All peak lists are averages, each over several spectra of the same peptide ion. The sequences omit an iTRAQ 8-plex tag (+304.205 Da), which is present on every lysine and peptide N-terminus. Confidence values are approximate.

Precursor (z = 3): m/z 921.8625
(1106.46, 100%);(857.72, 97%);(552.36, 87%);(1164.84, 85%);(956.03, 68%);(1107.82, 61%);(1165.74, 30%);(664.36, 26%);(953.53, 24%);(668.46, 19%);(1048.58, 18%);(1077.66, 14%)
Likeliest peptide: MVEAVADKFIVVADDTK (very likely)
Modifications: only the fixed ones
Formula: C103[13C]21H207N28[15N]3O36S
Cleavages seen: 3 of 16
Stretches of unproven order: M1-E3, A4-V12, A13-D15, T16-K17
What each peak is: 552.36 y2; 664.36 b3; 956.03 b12++; 1106.46 b15++; 1164.84 y16++ or y8

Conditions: Source organism: Arabidopsis thaliana. Ions fragmented via CID. Expect fragment mass errors of up to 0.5 m/z.